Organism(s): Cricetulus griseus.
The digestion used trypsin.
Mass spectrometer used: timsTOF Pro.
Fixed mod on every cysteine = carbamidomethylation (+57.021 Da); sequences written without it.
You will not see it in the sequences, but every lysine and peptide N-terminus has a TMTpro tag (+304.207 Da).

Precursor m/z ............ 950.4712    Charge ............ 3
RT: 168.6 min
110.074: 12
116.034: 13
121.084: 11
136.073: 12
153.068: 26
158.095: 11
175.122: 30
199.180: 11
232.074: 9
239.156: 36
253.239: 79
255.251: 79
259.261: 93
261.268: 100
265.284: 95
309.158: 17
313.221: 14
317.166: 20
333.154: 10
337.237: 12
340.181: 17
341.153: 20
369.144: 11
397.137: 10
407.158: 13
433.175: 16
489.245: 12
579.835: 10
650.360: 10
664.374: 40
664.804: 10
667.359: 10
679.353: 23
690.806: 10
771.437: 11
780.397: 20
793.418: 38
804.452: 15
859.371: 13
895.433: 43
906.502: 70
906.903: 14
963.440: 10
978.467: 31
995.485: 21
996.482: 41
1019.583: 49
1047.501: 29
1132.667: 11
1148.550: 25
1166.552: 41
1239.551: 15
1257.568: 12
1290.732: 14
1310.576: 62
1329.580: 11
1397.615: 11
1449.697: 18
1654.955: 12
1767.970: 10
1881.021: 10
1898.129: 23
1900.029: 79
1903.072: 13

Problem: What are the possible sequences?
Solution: TGSETDTCTACAGTLILEFAALSR, probability 99%

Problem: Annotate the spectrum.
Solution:
y1 175.12
y6 664.37
y7 793.42
y8 906.50
y9 1019.58
y10 1132.67
y12 1290.73
b4 679.35
b5 780.40
b6 895.43
b7 996.48
b9 1257.57
y1-NH3 158.10
b7-H2O 978.47
b9-H2O 1239.55
b10-H2O 1310.58